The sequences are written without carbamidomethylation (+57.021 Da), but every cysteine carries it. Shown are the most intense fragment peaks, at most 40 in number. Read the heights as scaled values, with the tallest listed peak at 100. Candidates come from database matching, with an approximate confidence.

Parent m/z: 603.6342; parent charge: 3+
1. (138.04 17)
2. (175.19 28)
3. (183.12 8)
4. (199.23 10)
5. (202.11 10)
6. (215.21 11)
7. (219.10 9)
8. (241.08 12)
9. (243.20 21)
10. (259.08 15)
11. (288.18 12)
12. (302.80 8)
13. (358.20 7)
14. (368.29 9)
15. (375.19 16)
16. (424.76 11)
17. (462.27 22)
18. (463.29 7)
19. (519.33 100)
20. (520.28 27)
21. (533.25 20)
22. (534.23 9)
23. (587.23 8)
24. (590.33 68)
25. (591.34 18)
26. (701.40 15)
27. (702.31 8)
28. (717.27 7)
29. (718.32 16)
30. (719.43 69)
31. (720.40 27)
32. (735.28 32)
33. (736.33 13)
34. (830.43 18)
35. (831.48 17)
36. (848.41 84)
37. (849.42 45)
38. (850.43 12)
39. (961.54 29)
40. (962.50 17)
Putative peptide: AM(+15.99)SNIAMLLEEAGSSLR (99%)
Error: -0.0 ppm
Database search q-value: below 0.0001
Residues the ladder does not order: A1-M2, S3-I5, L8-E10
Peak annotations: {"y1+": 175.19, "b2+": 219.10, "y2+": 288.18, "b6++": 302.80, "y3-NH3+": 358.20, "b7++": 368.29, "y3+": 375.19, "y8++ or b8++": 424.76, "y4+": 462.27, "y4+ M+1": 463.29, "y5+": 519.33, "y5+ M+1": 520.28, "b5+": 533.25, "b5+ M+1": 534.23, "b6-NH3+": 587.23, "y6+": 590.33, "y6+ M+1": 591.34, "y7-H2O+": 701.40, "b7-H2O+": 717.27, "b7-NH3+ or b14++": 718.32, "y7+": 719.43, "y7+ M+1": 720.40, "b7+": 735.28, "b7+ M+1": 736.33, "b8-H2O+ or y8-H2O+": 830.43, "y8+ or b8+": 848.41, "y9+ or b9+": 961.54}

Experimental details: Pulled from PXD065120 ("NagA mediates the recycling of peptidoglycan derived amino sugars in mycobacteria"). The biological material was derived from Mycolicibacterium smegmatis. The sample: material: whole cells; medium: Middlebrook 7H9; time: mid-exponential phase (OD600 0.8); genotype: nagA deletion mutant. Proteins were subjected to digestion with trypsin. MS instrument: Orbitrap Fusion. Fragments were measured at unit resolution, so match them within 0.5 m/z.